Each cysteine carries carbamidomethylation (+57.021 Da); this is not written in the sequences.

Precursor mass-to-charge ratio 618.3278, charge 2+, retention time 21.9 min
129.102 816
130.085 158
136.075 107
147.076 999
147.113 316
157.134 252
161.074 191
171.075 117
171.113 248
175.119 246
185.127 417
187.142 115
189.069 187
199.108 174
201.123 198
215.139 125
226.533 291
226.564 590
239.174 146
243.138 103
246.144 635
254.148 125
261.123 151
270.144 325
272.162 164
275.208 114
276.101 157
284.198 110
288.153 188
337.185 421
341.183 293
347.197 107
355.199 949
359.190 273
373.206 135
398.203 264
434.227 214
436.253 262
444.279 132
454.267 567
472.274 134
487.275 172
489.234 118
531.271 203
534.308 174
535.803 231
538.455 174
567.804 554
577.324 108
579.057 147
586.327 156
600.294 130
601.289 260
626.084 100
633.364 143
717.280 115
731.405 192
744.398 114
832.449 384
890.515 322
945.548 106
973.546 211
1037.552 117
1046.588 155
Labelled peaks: [(129.102, "y1-H2O+"), (130.085, "y1-NH3+"), (147.113, "y1+"), (171.113, "a2+"), (199.108, "b2+"), (275.208, "y2+"), (534.308, "y4+"), (535.803, "y10-CH4SO++"), (567.804, "y10++"), (586.327, "precursor-CH4SO++"), (890.515, "y8+"), (973.546, "y9-CH4SO+"), (1037.552, "y9+")]
Sequence: TPM(ox)GSLVCVKK - very likely
Mods: oxidation on M3 | Calculated mass: 1234.6414 Da | Mass error: -0.3 ppm | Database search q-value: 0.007 | Species: Fervidobacterium changbaicum | Order taken from the database: G4-V7, C8-V9

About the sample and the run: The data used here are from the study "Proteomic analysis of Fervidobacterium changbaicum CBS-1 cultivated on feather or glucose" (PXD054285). In terms of species, the sample is from Fervidobacterium changbaicum. The sample: strain: CBS-1; genome: CP026721. Peptides were produced with trypsin as the protease. Acquisition instrument: Orbitrap Exploris 480.